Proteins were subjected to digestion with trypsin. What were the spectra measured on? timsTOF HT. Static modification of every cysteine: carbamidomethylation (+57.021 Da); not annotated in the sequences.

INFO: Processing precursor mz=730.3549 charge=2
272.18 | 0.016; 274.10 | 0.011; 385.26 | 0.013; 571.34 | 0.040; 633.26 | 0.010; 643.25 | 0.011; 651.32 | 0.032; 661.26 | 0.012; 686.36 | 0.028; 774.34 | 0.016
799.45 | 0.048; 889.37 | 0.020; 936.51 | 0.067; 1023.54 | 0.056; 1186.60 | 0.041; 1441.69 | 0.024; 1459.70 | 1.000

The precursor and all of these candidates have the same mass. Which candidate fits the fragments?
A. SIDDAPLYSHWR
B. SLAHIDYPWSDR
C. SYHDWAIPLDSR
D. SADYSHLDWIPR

Selected: D, SADYSHLDWIPR. Matching b and y ions: 0 for A, 0 for B, 0 for C and 13 for D.

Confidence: almost certain
Labelled peaks: y2 272.18, b3 274.10, y3 385.26, y4 571.34, a6 633.26, b6-H2O 643.25, y10 2+ 651.32, b6 661.26, y5 686.36, b7 774.34, y6 799.45, b8 889.37, y7 936.51, y8 1023.54, y9 1186.60, precursor 1459.70